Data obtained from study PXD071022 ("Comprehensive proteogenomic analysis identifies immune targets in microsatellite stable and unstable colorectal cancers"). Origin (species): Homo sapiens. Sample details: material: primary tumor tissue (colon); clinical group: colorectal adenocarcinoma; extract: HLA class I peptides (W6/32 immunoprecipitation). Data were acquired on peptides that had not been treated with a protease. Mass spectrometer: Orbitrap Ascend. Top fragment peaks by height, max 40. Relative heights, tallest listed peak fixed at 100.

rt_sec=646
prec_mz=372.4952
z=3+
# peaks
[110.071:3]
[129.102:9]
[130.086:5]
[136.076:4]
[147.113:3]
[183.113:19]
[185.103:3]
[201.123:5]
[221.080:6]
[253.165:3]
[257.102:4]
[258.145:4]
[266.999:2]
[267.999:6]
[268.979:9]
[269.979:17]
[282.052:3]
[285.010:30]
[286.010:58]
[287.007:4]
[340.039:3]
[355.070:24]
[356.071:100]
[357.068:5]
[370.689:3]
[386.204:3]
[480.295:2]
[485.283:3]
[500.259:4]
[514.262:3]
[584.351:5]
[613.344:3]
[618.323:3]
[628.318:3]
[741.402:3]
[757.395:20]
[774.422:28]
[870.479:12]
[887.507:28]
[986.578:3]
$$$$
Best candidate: YHHEDRQM
Confidence: tentative
Measured neutral mass: 1114.464 Da
Identified fragments:
110.071 imm. H
136.076 imm. Y